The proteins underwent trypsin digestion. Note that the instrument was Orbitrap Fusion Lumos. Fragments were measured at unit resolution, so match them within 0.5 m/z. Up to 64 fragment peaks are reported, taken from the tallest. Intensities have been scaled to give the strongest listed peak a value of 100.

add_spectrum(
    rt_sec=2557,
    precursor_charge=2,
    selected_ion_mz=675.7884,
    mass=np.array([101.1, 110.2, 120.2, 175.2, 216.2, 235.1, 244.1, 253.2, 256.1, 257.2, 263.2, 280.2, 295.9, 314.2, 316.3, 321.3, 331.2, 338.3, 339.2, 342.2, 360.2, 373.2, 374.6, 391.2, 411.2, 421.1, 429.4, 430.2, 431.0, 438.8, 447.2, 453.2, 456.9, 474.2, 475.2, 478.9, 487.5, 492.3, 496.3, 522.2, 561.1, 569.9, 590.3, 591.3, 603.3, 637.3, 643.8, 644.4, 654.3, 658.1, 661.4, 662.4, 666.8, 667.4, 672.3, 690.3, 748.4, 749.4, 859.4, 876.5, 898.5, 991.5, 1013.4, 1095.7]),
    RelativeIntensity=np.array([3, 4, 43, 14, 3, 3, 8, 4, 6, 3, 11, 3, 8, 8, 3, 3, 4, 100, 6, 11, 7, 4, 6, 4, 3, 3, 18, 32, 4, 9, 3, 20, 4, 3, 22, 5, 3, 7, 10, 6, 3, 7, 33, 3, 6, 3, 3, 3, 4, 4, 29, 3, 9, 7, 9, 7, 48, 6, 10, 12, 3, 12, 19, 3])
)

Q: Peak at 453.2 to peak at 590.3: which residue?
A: Observed 137.1, residue mass 137.1, matched to histidine (H).

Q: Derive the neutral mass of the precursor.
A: Result 1349.562 Da; calc: (m/z − 1.00728) × 2.

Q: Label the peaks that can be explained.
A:
  110.2 immonium H
  120.2 immonium F
  175.2 y1
  321.3 y2-17
  331.2 y5^2
  338.3 y2
  342.2 b3-18
  360.2 b3
  438.8 y7^2
  447.2 a4
  453.2 y3
  475.2 b4
  496.3 y8^2
  569.9 y9^2
  590.3 y4
  591.3 y4 M+1
  603.3 b5
  661.4 y5
  666.8 precursor-18^2
  672.3 b6-18
  690.3 b6
  748.4 y6
  749.4 y6 M+1
  859.4 y7-17
  876.5 y7
  898.5 b8
  991.5 y8
  1013.4 b9

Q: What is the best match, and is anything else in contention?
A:
1. [-17.0265]-QTFDQSAHDYR: 0.99

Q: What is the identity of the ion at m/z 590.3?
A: For m/z 590.3, the assignment is y4: the last 4 residues (HDYR), charge 1+.

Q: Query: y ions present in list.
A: y1, y2, y3, y4, y5, y6, y7, y8 and y9.

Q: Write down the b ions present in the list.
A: b3, b4, b5, b6, b8 and b9.

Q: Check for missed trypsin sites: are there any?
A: None present.